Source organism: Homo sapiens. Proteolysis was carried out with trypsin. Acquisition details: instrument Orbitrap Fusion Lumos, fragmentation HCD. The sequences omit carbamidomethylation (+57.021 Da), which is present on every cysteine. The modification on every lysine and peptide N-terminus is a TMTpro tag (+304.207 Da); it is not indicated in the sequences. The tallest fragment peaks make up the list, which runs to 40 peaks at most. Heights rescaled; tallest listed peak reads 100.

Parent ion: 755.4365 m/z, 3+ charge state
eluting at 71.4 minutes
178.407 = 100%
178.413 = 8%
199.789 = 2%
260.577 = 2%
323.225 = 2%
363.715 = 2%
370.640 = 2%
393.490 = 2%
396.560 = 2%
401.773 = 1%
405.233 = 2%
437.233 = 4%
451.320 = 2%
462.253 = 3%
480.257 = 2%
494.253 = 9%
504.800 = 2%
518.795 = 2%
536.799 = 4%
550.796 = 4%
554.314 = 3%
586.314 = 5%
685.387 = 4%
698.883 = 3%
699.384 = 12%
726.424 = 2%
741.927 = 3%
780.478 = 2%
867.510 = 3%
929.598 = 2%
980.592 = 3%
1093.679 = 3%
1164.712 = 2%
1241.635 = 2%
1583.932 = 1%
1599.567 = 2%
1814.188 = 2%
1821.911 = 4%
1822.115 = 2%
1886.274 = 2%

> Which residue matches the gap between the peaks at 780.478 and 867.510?
Delta = 87.032; match: serine (S) (residue mass 87.032).

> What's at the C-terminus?
The residue is lysine (K).

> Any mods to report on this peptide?
Yes, specifically oxidation on M6.

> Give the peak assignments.
  451.320 y1+
  780.478 y4+
  867.510 y5+
  980.592 y6+
  1093.679 y7+
  1164.712 y8+
  726.424 b5+
  363.715 b5++
  437.233 b6++
  494.253 b7++
  550.796 b8++
  586.314 b9++

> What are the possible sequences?
GGLGHM(+15.99)NIALLSDLTK
Est. probability: 99%

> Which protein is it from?
Thioredoxin-dependent peroxide reductase, mitochondrial (PRDX3, P30048), residues 151 to 166.